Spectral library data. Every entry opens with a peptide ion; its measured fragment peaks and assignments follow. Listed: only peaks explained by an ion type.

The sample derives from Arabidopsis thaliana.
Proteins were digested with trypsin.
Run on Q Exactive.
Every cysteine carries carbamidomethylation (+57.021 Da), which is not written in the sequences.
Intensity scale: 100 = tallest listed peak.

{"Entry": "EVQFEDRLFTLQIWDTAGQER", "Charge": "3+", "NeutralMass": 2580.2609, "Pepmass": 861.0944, "mzs": [187.145, 201.123, 211.109, 215.140, 242.150, 339.166, 357.176, 489.242, 560.280, 661.327, 758.346, 776.353, 904.426, 945.418, 962.435, 999.492, 1017.492, 1075.521, 1113.064, 1136.573, 1164.580, 1168.586, 1186.549, 1203.577, 1237.617, 1247.607, 1265.629, 1350.704, 1378.709, 1478.765, 1506.753], "intensities": [4, 24, 4, 2, 7, 16, 4, 22, 21, 76, 4, 61, 2, 4, 100, 2, 4, 38, 4, 4, 7, 2, 10, 15, 4, 15, 12, 6, 11, 2, 14], "ann": ["int. TL-CO", "a2", "b2-H2O", "int. TL", "int. LQ", "b3-H2O", "b3", "y4", "y5", "y6", "y7-H2O", "y7", "b7", "y8-NH3", "y8", "b8-H2O", "b8", "y9", "y18++", "a9", "b9", "y19-NH3++", "y10-NH3", "y10", "a10", "b10-H2O", "b10", "a11", "b11", "a12", "b12"]}
Match probability: 99%